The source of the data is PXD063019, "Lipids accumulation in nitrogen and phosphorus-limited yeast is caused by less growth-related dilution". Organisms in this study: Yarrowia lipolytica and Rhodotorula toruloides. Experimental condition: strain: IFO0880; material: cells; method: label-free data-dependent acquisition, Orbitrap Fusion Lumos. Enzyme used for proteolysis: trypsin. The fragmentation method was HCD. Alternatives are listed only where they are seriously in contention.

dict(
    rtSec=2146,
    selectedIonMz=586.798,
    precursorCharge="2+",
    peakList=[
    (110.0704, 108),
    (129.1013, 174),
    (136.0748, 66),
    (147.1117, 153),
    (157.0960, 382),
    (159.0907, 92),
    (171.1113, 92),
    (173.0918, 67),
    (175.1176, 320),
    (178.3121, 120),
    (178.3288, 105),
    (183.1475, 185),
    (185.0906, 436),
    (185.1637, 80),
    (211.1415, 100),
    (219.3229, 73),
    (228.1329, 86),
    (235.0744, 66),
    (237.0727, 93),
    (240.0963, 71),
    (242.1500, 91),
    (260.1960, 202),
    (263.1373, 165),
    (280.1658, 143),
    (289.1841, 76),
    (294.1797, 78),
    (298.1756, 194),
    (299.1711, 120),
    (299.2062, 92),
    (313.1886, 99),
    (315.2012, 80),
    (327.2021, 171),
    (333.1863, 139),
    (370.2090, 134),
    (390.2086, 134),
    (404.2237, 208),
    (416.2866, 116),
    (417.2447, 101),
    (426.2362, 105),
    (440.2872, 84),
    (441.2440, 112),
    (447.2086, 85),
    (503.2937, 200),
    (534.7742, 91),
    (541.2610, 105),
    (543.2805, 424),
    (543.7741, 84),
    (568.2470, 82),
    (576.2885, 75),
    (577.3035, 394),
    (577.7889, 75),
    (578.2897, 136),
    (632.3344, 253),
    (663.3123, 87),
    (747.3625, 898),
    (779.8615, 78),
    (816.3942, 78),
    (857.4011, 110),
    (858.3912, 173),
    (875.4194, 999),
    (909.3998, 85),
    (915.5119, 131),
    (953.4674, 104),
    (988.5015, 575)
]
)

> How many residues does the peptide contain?
Peptide length = 11 residues.

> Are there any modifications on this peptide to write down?
No, none.

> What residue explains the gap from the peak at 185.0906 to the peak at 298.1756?
Observed 113.0850, residue mass 113.0841, matched to leucine or isoleucine (L/I).

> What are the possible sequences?
SPLQDEVASAR
Confidence: 99%
Next best: none

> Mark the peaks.
175.1176 [y1+] | 333.1863 [y3+] | 404.2237 [y4+] | 503.2937 [y5+] | 632.3344 [y6+] | 747.3625 [y7+] | 875.4194 [y8+] | 988.5015 [y9+] | 543.2805 [y10++] | 185.0906 [b2+] | 298.1756 [b3+] | 426.2362 [b4+] | 541.2610 [b5+] | 857.4011 [y8-H2O+] | 858.3912 [y8-NH3+] | 534.7742 [y10-NH3++] | 280.1658 [b3-H2O+] | 157.0960 [a2+] | 577.7889 [prec-H2O++] | 578.2897 [prec-NH3++] | 171.1113 [VA internal] | 183.1475 [PL-CO internal] | 211.1415 [PL internal] | 242.1500 [LQ internal]

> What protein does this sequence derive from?
MICOS complex subunit (RHTO0S_19e00496g, A0A061BNJ2, Rhodotorula toruloides), residues 67 to 77 (other genes whose proteins hold it: 2).